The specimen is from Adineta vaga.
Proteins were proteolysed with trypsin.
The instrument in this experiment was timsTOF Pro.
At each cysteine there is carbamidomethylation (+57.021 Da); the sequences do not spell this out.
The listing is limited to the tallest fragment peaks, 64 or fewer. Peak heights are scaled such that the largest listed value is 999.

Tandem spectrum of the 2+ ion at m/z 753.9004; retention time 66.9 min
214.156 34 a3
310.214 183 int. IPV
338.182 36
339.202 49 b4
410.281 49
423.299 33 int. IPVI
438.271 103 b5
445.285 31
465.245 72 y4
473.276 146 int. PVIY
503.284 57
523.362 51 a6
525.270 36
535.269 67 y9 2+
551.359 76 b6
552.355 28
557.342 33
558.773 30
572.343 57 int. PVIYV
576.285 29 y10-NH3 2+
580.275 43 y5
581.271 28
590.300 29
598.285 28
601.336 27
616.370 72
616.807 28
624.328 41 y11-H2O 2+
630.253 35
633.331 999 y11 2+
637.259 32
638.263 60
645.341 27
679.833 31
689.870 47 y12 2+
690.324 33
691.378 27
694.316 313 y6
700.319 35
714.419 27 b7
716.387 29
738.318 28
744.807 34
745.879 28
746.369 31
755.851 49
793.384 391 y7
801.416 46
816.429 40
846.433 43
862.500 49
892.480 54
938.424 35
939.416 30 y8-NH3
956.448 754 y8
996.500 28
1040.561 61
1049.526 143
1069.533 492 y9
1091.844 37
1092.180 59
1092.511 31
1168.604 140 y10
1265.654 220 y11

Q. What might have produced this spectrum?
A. AGIPVIYVNDNFGK 0.99

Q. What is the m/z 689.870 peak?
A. m/z 689.870 is labelled y12 2+, which refers to the last 12 residues (IPVIYVNDNFGK), charge 2+.

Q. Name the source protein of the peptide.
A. Isochorismatase-like domain-containing protein (BJG266_LOCUS18695, A0A814KH06, Adineta steineri), residues 58 to 71.

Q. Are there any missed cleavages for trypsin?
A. Count: 0.